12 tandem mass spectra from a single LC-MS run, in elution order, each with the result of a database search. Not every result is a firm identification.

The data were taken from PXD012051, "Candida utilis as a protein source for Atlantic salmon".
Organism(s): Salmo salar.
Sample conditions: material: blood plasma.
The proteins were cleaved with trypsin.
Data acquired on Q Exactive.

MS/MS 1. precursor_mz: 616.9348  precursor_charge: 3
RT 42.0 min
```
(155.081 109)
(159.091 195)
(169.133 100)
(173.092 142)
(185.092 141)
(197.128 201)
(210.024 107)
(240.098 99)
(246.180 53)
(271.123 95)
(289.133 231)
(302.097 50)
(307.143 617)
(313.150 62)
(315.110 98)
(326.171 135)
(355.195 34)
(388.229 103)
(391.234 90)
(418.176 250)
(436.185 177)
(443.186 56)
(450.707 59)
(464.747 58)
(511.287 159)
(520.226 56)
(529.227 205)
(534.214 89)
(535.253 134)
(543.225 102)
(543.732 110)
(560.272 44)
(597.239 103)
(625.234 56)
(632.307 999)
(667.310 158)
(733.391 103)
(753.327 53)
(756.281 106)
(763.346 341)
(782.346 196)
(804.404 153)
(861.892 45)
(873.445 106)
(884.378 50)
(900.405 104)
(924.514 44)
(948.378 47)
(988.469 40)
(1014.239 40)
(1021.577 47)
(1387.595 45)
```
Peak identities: y(2)+ +C[Carbamidomethyl]K at 307.143, y(3)+ +E at 436.185, y(4)+ +V at 535.253, y(5)+ +P at 632.307, y(6)+ +M at 763.346, y(7)+ +H at 900.405, y(7)++ at 450.707, b(2)+ +AT at 173.092, b(8)+ at 948.378, b(9)++ +H at 543.225, y(2)-H2O+ at 289.133, y(3)-H2O+ at 418.176, b(2)-H2O+ at 155.081, b(3)-H2O+ at 315.110, int(PV-CO) at 169.133, int(PV) at 197.128, int(N[Deamidated]GE) at 302.097, int(PVE) at 326.171, W immonium at 159.091
Possible sequences:
- ATC[Carbamidomethyl]KN[Deamidated]GEWHMPVEC[Carbamidomethyl]K picked at isotope +1 - 90%
Share of listed intensity explained: 58% | Backbone bonds with an ion: 7 of 14

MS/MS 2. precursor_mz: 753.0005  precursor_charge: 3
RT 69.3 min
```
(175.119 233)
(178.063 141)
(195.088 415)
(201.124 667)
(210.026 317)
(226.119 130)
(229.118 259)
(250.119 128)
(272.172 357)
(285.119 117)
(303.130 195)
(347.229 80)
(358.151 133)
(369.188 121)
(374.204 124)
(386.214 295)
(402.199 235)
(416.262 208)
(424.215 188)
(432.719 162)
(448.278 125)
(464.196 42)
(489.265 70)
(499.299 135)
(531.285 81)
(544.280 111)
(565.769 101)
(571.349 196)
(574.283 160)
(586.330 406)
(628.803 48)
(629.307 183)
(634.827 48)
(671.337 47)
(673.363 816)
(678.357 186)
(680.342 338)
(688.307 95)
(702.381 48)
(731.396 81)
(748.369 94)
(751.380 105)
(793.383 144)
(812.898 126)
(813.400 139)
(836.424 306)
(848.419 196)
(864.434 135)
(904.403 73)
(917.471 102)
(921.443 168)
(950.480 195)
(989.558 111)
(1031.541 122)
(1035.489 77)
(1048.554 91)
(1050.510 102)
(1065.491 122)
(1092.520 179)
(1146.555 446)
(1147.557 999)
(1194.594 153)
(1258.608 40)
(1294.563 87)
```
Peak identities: y(1)+ +R at 175.119, y(2)+ +P at 272.172, y(3)+ +N at 386.214, y(4)+ +I at 499.299, y(5)+ +S at 586.330, y(6)+ +S at 673.363, y(7)+ +Y at 836.424, y(9)+ +DN at 1065.491, y(11)+ +ND at 1294.563, b(3)+ +STN at 303.130, b(4)+ +V at 402.199, y(3)-NH3+ at 369.188, b(3)-H2O+ at 285.119, a(4)+ at 374.204
Possible sequences:
- STNVLDATC[Carbamidomethyl]NDDNYSSINPR picked at isotope +1 - 99%
Share of listed intensity explained: 29% | Backbone bonds with an ion: 11 of 19

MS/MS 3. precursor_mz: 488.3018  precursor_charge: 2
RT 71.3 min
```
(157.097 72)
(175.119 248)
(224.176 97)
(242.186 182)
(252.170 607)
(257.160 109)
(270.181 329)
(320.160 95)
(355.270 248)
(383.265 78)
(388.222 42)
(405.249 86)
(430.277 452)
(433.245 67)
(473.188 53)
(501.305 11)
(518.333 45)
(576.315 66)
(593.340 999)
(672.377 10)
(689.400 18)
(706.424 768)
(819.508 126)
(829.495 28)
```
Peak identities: y(1)+ +R at 175.119, y(4)+ +GVV at 430.277, y(5)+ +Y at 593.340, y(6)+ +L at 706.424, y(7)+ +L at 819.508, b(1)+ +[Formyl]-K at 157.097, b(2)+ +L at 270.181, b(3)+ +L at 383.265, y(2)-NH3+ at 257.160, y(5)-NH3+ at 576.315, y(6)-NH3+ at 689.400, b(2)-H2O+ at 252.170, a(2)+ at 242.186, a(3)+ at 355.270, int(YGV) at 320.160, int(LYGV) at 433.245
Possible sequences:
- [Formyl]-KLLYGVVR - 85%
- K[Formyl]LLYGVVR - 5%
Error: -2.3 ppm | Share of listed intensity explained: 92% | Backbone bonds with an ion: 5 of 7

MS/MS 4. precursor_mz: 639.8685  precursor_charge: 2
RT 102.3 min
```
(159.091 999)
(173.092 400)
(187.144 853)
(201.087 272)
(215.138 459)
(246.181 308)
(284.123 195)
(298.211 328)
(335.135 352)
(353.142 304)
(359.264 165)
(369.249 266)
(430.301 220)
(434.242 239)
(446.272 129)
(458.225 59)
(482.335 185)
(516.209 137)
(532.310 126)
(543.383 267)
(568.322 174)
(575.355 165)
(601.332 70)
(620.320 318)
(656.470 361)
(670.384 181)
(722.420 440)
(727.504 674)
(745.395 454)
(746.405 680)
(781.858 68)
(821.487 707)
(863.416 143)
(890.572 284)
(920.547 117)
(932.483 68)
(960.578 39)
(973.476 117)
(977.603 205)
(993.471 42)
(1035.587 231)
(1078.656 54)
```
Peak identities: y(2)+ +VK at 246.181, y(3)+ +L at 359.264, y(4)+ +A at 430.301, y(5)+ +L at 543.383, y(6)+ +L at 656.470, y(7)+ +A at 727.504, y(8)+ +Y at 890.572, y(9)+ +S at 977.603, y(10)+ +T at 1078.656, y(11)++ +A at 575.355, b(2)+ +EA at 201.087, y(9)-NH3+ at 960.578, b(3)-H2O+ at 284.123, a(2)+ at 173.092, int(ALL) at 298.211, int(ALLA) at 369.249
Possible sequences:
- EATSYALLALVK - 99%
Error: -0.5 ppm | Share of listed intensity explained: 35% | Backbone bonds with an ion: 10 of 11

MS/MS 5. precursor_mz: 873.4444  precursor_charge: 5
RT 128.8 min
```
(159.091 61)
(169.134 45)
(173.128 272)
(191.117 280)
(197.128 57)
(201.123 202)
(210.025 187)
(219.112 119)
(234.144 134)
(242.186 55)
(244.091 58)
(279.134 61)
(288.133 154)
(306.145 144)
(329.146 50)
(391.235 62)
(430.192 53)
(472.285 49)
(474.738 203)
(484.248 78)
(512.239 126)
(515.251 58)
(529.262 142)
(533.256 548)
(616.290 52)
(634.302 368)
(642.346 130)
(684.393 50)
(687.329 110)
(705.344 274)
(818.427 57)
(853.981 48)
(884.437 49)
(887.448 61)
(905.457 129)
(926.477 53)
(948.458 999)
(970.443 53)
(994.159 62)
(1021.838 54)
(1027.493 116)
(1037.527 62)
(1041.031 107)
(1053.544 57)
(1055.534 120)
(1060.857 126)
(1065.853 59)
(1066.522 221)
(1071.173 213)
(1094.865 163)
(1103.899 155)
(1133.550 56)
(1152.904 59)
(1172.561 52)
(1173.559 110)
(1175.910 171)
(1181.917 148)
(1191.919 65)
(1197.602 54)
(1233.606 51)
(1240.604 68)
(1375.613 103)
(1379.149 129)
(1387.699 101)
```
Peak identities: y(2)+ +SK at 234.144, y(5)+ +PSD at 533.256, y(6)+ +T at 634.302, y(7)+ +A at 705.344, y(8)+ +L at 818.427, y(9)+ +S at 905.457, y(31)+++ at 1197.602, b(2)+ +LS at 201.123, b(4)+ +DN at 430.192, b(5)+ +V at 529.262, b(6)+ +L at 642.346, b(25)+++ at 994.159, b(27)+++ +QS at 1065.853, y(5)-H2O+ at 515.251, y(6)-H2O+ at 616.290, y(7)-H2O+ at 687.329, y(9)-H2O+ at 887.448, b(5)-NH3+ at 512.239, a(2)+ at 173.128, int(DNV) at 329.146
Possible sequences:
- LSDNVLKPVIAMTMC[Carbamidomethyl]QRFFTEVQRDQSLFSLATPSDSK picked at isotope +3 - 85%
- none of these - 15%
Share of listed intensity explained: 35% | Backbone bonds with an ion: 13 of 37

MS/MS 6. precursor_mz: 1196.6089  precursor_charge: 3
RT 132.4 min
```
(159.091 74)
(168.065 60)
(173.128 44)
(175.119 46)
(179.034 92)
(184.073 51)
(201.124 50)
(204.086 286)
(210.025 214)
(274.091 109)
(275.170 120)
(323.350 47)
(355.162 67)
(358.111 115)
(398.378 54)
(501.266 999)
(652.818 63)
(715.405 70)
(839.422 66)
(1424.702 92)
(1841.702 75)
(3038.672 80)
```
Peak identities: y(2)+ +QK at 275.170, y(4)+ +PE at 501.266, y(6)+ +TI at 715.405, y(25)++ at 1424.702, b(2)+ +SI at 201.124, b(8)+ at 839.422, a(2)+ at 173.128, int(PEQ) at 355.162
Possible sequences:
- SITIGEHTINLDEIASQISNFEM[Oxidation]PTITIPEQK picked at isotope +2 - 50%
- none of these - 50%

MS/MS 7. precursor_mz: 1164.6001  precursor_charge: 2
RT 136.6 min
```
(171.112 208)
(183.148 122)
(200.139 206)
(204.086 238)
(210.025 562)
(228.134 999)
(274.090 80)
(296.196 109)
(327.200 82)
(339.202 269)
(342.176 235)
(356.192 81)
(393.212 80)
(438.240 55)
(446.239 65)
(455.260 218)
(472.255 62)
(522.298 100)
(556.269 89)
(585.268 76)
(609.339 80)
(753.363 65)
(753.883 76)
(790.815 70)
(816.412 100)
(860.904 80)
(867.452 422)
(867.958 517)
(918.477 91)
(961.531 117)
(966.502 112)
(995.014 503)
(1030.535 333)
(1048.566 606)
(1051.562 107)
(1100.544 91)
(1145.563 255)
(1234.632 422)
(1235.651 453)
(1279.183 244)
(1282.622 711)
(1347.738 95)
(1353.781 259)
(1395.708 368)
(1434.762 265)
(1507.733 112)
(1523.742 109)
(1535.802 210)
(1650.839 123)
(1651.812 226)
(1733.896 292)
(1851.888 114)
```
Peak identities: y(9)+ at 961.531, y(10)+ +S at 1048.566, y(11)+ +W at 1234.632, y(12)+ +L at 1347.738, y(13)+ +S at 1434.762, y(14)+ +T at 1535.802, y(15)+ +D at 1650.839, b(2)+ +GI at 171.112, y(10)-H2O+ at 1030.535
Possible sequences:
- GIASFSLDTSLWSSESVSLLAR picked at isotope +2 - 90%
Share of listed intensity explained: 21% | Backbone bonds with an ion: 8 of 21

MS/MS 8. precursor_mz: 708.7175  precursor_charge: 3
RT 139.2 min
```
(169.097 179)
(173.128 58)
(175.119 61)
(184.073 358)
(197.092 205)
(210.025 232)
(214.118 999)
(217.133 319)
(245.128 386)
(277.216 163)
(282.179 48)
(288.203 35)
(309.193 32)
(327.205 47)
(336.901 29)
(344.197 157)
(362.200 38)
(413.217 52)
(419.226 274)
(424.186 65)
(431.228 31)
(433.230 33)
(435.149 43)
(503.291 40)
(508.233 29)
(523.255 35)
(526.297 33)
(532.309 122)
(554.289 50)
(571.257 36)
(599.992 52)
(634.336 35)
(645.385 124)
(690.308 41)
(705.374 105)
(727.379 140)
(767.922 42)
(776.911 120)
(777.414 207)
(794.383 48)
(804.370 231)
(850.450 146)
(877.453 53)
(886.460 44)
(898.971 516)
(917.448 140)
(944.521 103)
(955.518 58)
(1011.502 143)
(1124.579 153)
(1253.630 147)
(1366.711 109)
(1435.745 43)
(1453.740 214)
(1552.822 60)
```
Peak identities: no ion series assigned
Possible sequences: unassigned

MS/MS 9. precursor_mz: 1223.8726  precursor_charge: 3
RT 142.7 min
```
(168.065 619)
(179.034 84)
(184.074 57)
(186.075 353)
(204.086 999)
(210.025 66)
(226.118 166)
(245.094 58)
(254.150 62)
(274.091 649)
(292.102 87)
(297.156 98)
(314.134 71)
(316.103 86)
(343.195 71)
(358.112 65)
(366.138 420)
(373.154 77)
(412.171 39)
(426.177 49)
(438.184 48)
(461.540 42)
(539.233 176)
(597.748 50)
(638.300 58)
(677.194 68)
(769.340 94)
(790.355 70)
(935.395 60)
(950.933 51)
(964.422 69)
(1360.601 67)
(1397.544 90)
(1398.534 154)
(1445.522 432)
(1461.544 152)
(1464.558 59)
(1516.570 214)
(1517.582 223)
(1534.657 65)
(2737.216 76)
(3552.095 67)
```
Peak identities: y(3)+ +C[Carbamidomethyl]MK at 438.184, y(4)+ +T at 539.233, y(5)+ +V at 638.300, y(6)+ +M at 769.340, y(12)+ at 1445.522, y(13)+ +A at 1516.570, b(2)+ +M[Oxidation]P at 245.094, b(3)+ +Q at 373.154, b(8)+ at 935.395, b(4)-H2O+ at 426.177, b(13)-CH4SO+ at 1360.601, y(13)+ 13C at 1517.582
Possible sequences:
- M[Oxidation]PQASFQEMAGMVDKIVATVAPC[Carbamidomethyl]C[Carbamidomethyl]SGDMVTC[Carbamidomethyl]MK picked at isotope +3 - 85%
- none of these - 15%
Share of listed intensity explained: 24% | Backbone bonds with an ion: 9 of 32

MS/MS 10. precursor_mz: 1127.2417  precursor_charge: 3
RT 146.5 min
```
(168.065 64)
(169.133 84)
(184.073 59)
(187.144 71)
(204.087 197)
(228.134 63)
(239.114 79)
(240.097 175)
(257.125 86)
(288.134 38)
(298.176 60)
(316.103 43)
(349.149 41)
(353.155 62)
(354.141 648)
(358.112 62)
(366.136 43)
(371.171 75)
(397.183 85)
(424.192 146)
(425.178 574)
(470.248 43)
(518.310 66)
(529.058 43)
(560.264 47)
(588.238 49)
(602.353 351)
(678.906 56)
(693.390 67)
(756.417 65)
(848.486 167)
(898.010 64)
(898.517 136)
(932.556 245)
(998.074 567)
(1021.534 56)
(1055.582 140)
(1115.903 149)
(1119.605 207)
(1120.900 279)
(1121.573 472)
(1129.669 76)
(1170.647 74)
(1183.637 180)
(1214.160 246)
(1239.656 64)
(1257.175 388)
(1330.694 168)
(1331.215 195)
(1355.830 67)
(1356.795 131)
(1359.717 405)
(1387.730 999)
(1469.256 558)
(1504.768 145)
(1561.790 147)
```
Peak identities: y(13)++ at 756.417, y(15)++ +AL at 848.486, y(16)++ +V at 898.010, y(18)++ +TV at 998.074, y(19)++ +D at 1055.582, y(20)++ +Q at 1119.605, y(23)++ +SST at 1257.175, y(24)++ +F at 1330.694, y(26)++ +GG at 1387.730, y(27)++ +Y at 1469.256, y(28)++ +A at 1504.768, y(29)++ +N at 1561.790, b(2)+ +QQ at 257.125, b(3)+ +N at 371.171, b(2)-H2O+ at 239.114, b(2)-NH3+ at 240.097, b(3)-H2O+ at 353.155, b(3)-NH3+ at 354.141, b(4)-H2O+ at 424.192, b(4)-NH3+ at 425.178, b(5)-NH3+ at 588.238, prec-H2O+++ at 1120.900, int(NAY) at 349.149, y(16)++ 13C at 898.517
Possible sequences:
- QQNAYGGFSSTQDTVVALQALALYSTRVFSR picked at isotope +1 - 90%
Share of listed intensity explained: 60% | Backbone bonds with an ion: 12 of 30

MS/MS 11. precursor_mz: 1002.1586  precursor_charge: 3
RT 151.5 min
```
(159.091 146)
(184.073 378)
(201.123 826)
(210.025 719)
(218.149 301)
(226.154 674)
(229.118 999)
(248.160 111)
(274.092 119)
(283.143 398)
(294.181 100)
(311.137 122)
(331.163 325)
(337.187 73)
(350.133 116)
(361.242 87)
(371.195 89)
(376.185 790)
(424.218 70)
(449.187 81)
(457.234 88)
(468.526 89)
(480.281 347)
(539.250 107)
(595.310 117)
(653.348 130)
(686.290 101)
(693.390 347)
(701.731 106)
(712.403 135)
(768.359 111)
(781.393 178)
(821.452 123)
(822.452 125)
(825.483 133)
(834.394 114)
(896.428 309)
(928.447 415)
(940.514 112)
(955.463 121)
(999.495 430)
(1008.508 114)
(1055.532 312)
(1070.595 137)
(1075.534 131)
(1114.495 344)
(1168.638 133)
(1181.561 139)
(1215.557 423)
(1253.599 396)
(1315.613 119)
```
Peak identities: y(2)+ +TK at 248.160, y(3)+ +L at 361.242, y(6)+ +FGF at 712.403, y(7)+ +L at 825.483, y(8)+ +D at 940.514, y(9)+ +D at 1055.532, y(10)+ +L at 1168.638, y(11)++ +H at 653.348
Possible sequences:
- KHGITIM[Oxidation]NQIDDC[Carbamidomethyl]VGHLDDLFGFLTK picked at isotope +1 - 45%
- KHGITIM[Oxidation]N[Deamidated]QIDDC[Carbamidomethyl]VGHLDDLFGFLTK - 35%
- KHGITIM[Oxidation]NQ[Deamidated]IDDC[Carbamidomethyl]VGHLDDLFGFLTK - 5%
- none of these - 15%

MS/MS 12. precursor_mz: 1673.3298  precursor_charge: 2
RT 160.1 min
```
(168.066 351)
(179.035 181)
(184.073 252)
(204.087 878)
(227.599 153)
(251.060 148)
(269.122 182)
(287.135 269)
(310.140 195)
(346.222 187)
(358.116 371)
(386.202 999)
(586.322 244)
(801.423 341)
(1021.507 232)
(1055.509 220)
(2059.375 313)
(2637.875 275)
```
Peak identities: y(6)+ at 801.423, b(3)+ +ATN at 287.135, b(4)+ +V at 386.202, b(6)+ +LS at 586.322, b(3)-H2O+ at 269.122
Possible sequences:
- ATNVLSDTTVAAM[Oxidation]TYAGILQDQVYHILYQQ picked at isotope +2 - 55%
- none of these - 45%